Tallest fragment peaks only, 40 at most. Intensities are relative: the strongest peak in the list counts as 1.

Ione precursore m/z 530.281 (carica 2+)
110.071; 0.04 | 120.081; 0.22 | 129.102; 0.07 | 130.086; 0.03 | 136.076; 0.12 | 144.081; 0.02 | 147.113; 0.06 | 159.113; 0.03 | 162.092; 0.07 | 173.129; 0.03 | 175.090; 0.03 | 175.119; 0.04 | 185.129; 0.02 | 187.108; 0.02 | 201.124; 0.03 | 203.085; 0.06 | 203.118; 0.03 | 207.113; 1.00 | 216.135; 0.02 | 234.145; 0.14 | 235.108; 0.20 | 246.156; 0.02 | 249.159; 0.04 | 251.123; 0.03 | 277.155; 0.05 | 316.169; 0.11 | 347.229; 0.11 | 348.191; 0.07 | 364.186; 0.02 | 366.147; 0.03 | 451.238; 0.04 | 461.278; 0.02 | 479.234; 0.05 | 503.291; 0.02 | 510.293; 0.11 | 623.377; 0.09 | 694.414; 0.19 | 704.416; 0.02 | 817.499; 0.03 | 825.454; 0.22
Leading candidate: SFMALYLSK
Assignment confidence: very strong, 99%
Alternatives: -
Calculated mass: 1058.5471 Da; Bond coverage: 7 of 8; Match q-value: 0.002; From protein: Laminin subunit alpha-3 (LAMA3, Q16787); Protein positions: 3033-3041; Taxon: Homo sapiens; Peptide ends: one end was not made by the enzyme
Fragment annotation: y1 = 147.113 | y2 = 234.145 | y3 = 347.229 | y4 = 510.293 | y5 = 623.377 | y6 = 694.414 | y7 = 825.454 | b2 = 235.108 | b3 = 366.147 | y1-18 = 129.102 | y1-17 = 130.086 | y2-18 = 216.135 | a2 = 207.113 | LS-28 internal = 173.129 | MA-28 internal = 175.090 | AL internal = 185.129 | LS internal = 201.124 | MA internal = 203.085 | LY-28 internal = 249.159 | LY internal = 277.155 | MAL internal = 316.169 | ALY internal = 348.191 | YLS internal = 364.186 | ALYL internal = 461.278 | MALY internal = 479.234 | imm. F = 120.081 | imm. Y = 136.076

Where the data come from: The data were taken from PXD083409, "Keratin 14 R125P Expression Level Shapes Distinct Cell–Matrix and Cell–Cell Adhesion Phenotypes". The specimen is from Homo sapiens. Conditions of this sample: material: integrin adhesion complexes from keratinocytes; time: 72 h culture; extract: DTBP-crosslinked integrin adhesion complex isolation, in-gel trypsin digestion. Proteins were proteolysed with trypsin. Acquisition instrument: Q Exactive HF.